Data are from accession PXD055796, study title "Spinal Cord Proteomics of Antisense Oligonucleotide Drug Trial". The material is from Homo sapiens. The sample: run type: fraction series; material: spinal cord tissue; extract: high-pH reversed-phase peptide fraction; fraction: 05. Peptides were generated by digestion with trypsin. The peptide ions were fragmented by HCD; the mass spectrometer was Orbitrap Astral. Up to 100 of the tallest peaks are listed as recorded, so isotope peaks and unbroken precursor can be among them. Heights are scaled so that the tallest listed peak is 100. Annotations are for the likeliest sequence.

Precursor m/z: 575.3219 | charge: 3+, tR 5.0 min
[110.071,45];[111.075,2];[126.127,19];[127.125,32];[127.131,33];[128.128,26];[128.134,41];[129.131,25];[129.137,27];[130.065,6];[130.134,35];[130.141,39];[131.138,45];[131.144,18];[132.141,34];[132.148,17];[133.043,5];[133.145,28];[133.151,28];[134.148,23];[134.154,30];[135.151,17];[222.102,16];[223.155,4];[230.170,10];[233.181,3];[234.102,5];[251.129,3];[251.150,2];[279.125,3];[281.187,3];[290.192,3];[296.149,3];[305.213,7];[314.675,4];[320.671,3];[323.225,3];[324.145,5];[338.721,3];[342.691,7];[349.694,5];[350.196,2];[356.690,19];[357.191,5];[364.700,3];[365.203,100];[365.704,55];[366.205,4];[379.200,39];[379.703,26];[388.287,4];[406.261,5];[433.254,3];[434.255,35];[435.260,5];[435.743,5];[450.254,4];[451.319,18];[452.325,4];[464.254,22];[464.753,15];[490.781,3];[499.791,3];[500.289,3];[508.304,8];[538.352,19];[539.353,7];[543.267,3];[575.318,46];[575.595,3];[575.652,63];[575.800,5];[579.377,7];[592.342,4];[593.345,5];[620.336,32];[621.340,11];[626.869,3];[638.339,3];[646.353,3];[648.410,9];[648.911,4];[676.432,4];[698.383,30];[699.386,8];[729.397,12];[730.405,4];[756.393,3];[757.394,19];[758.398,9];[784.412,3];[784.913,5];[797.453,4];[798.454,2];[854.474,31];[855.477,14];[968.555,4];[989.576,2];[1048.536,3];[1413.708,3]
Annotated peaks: 110.071 is imm(H), 111.075 is imm(H) iso1, 126.127 is reporter ion, 127.125 is reporter ion, 127.131 is reporter ion, 128.128 is reporter ion, 128.134 is reporter ion, 129.131 is reporter ion, 129.137 is reporter ion, 130.134 is reporter ion, 130.141 is reporter ion, 131.138 is reporter ion, 131.144 is reporter ion, 132.141 is reporter ion, 132.148 is reporter ion, 133.043 is imm(C(cam)), 133.145 is reporter ion, 133.151 is reporter ion, 134.148 is reporter ion, 134.154 is reporter ion, 135.151 is reporter ion, 223.155 is internal HI-CO, 251.150 is internal HI, 296.149 is internal WH-CO, 305.213 is whole tag, 324.145 is internal WH, 349.694 is y3++, 350.196 is y3++ iso1, 379.200 is b3++, 379.703 is b3++ iso1, 406.261 is a1, 434.255 is b1, 435.260 is b1 iso1, 435.743 is b4++, 451.319 is y1, 452.325 is y1 iso1, 464.254 is b5++, 464.753 is b5++ iso1, 538.352 is y2, 539.353 is y2 iso1, 575.318 is parent+++, 575.652 is parent+++ iso1, 592.342 is a2, 620.336 is b2, 621.340 is b2 iso1, 698.383 is y3, 699.386 is y3 iso1, 729.397 is a3, 730.405 is a3 iso1, 757.394 is b3, 758.398 is b3 iso1, 797.453 is y4, 798.454 is y4 iso1, 854.474 is y5, 855.477 is y5 iso1
Proposed peptide: [+304.2071]-EWHIGVC[+57.0215]SK[+304.2071]
Estimated probability: 0.99
Theoretical neutral mass: 1722.9373 Da
Intensity explained: 75%